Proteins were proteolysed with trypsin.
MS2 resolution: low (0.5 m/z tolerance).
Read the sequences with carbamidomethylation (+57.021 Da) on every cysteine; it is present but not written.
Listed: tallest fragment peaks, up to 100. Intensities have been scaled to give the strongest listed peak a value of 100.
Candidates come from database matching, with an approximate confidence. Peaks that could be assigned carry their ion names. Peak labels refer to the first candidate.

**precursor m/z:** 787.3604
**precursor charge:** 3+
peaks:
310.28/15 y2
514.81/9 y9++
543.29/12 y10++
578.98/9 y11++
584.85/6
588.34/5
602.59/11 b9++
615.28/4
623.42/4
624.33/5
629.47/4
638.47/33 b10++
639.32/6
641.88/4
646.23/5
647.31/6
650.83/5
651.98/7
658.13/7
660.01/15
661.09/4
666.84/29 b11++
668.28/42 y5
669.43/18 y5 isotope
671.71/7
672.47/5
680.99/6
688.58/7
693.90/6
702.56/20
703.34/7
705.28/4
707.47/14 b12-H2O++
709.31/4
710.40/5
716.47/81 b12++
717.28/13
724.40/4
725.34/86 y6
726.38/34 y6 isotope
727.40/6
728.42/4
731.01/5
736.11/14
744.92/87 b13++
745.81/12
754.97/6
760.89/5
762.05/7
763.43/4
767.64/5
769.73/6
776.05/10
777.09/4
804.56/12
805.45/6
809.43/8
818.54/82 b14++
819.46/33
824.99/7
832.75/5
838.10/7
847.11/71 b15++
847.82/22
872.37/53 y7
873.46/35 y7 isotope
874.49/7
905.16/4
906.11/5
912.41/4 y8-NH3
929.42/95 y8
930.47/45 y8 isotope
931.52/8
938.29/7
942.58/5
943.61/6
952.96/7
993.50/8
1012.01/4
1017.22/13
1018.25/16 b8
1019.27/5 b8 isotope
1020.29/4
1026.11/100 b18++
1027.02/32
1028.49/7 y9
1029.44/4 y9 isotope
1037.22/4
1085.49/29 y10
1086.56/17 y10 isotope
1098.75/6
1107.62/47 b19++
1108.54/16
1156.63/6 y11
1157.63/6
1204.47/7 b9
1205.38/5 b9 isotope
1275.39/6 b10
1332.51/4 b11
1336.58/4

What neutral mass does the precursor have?
M = (m/z − 1.00728) × 3 = 2359.059 Da.

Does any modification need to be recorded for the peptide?
No, none to report.

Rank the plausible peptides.
MRDEEDEIWAGVGFGPNFYK (confident)

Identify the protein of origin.
Deferrochelatase/peroxidase YfeX (A0A8W8IQC9), residues 119 to 138; the same sequence is also encoded elsewhere (other genes: 4).

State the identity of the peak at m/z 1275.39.
At m/z 1275.39 the ion is b10, which denotes the first 10 residues (MRDEEDEIWA), charge 1+.